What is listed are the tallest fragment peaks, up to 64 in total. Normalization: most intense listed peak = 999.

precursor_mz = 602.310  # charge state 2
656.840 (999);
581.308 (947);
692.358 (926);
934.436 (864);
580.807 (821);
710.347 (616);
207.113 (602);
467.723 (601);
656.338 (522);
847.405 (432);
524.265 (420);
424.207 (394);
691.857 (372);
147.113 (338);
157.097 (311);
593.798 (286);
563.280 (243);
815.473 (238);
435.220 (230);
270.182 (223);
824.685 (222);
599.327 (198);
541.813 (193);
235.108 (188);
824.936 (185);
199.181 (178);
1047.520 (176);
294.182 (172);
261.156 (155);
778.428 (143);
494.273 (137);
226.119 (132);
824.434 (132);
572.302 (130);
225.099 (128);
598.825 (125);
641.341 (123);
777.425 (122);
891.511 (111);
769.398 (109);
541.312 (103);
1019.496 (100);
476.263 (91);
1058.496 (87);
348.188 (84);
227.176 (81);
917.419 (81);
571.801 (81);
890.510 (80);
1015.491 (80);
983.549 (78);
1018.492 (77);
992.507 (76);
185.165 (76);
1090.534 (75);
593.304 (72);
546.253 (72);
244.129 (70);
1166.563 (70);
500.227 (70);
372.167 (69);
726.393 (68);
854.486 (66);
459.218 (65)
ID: [+43.0058]-LLSHFQSSNK (0.90)
Mods: carbamylation on the N-terminus; Elemental formula: C52H82N16O17; Species: Homo sapiens
What each peak is: 934.436: y8+; 710.347: y6+; 467.723: y8++; 847.405: y7+; 524.265: y9++; 424.207: y7++; 147.113: y1+; 157.097: b1+; 593.798: parent-NH3++; 563.280: y5+; 435.220: y4+; 270.182: b2+; 1047.520: y9+; 261.156: y2+; 494.273: b4+; 225.099: int SH; 641.341: b5+; 769.398: b6+; 476.263: b4-H2O+; 348.188: y3+; 917.419: y8-NH3+; 593.304: parent-H2O++; 546.253: y5-NH3+; 244.129: y2-NH3+; 500.227: int SHFQ; 372.167: int SHF

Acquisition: Species listed for the study: Homo sapiens and Mus musculus. Experimental condition: genotype: JMJD5 wild type. Digestion of the proteins employed trypsin. MS instrument: Orbitrap Fusion Lumos | fragmentation: HCD.